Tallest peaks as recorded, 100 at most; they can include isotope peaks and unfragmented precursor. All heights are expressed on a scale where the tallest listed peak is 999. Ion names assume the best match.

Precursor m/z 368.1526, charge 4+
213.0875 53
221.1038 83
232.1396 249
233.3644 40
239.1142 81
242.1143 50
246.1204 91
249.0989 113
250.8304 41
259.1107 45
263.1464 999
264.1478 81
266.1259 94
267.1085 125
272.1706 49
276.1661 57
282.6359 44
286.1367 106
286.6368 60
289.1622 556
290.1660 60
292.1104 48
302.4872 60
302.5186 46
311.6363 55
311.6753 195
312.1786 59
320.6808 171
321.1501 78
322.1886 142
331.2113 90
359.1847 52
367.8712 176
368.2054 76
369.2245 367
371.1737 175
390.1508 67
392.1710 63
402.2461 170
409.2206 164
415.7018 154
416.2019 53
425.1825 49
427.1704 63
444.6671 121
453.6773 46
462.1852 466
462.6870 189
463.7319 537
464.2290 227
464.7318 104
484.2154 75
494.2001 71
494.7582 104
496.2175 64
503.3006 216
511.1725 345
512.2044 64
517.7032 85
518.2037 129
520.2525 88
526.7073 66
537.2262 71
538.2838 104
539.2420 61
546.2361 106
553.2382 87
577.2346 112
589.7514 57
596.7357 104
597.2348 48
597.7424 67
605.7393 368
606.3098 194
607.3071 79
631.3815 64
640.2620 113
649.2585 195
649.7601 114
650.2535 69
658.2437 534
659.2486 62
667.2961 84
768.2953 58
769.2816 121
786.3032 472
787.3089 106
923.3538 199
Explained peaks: 232.1396 = y2; 289.1622 = y3; 511.1725 = y4; 658.2437 = y5; 786.3032 = y6; 923.3538 = y7; 462.1852 = y7^2; 526.7073 = y8^2; 577.2346 = y9^2; 605.7393 = y10^2; 649.2585 = y11^2; 769.2816 = y6-17; 453.6773 = y7-17^2; 517.7032 = y8-18^2; 596.7357 = y10-18^2; 640.2620 = y11-18^2; 242.1143 = b3-18; 496.2175 = internal TEHQ; 290.1660 = y3 isotope; 462.6870 = y7^2 isotope; 597.2348 = y10-18^2 isotope; 649.7601 = y11^2 isotope; 659.2486 = y5 isotope; 787.3089 = y6 isotope
ID: ATSGTEHQFC[Cysteinyl]GGR
Match confidence: fairly confident
Molecular formula: C57H88N20O22S2 | Monoisotopic mass: 1468.5823 Da | Precursor mass error: -0.7 ppm | Explained intensity: 38% | From protein: Procollagen C-endopeptidase enhancer 1 (PCOLCE, Q15113) | Residues: 150-162 | Taxon: Homo sapiens | Measured neutral mass: 1468.581 Da

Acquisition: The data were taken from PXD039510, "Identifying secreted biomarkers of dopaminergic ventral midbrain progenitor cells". The analysed material came from Homo sapiens. Sample details: method: label-free LC-MS/MS, Q Exactive HF-X. Protease: trypsin. The data were collected using HCD fragmentation.